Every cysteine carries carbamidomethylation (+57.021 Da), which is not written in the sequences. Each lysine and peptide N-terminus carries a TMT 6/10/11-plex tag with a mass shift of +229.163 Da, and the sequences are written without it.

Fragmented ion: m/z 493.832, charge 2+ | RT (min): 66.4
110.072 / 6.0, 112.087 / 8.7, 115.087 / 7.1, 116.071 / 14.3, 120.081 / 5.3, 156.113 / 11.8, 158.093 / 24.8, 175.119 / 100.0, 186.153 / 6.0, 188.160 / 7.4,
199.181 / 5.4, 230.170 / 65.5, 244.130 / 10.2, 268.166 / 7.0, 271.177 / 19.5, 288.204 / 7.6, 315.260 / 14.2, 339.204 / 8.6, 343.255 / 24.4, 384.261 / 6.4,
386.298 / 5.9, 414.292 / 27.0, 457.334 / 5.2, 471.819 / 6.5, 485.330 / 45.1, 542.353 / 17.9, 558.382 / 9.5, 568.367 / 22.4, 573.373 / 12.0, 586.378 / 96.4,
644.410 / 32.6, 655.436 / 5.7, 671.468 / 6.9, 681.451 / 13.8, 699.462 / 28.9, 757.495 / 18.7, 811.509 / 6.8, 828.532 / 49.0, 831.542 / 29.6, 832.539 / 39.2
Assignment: LAATLLR (confidence 99%)
Modified residues: only the fixed ones
Calculated monoisotopic mass: 985.6487 Da
Intensity explained: 70%
Bonds covered: 6 of 6
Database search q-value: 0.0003
Order not fixed by the main ion series: none
Explained peaks: 112.087 is imm R-NH3, 158.093 is y(1)-NH3, 175.119 is y(1), 230.170 is tag ion, 244.130 is internal-AAT, 271.177 is y(2)-NH3, 288.204 is y(2), 315.260 is a(1), 343.255 is b(1), 384.261 is y(3)-NH3, 386.298 is a(2), 414.292 is b(2), 457.334 is a(3), 485.330 is b(3), 558.382 is a(4), 568.367 is b(4)-H2O, 573.373 is y(5), 586.378 is b(4), 644.410 is y(6), 671.468 is a(5), 681.451 is b(5)-H2O, 699.462 is b(5)

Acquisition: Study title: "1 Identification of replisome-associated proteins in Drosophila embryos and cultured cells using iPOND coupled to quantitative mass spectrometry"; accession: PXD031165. The sample material stems from Drosophila melanogaster. Conditions of this sample: extract: iPOND streptavidin pull-down of EdU-labelled nascent chromatin; multiplexed conditions: EdU pulse and thymidine chase replicates. The peptides result from digestion with trypsin. Dissociation method: HCD.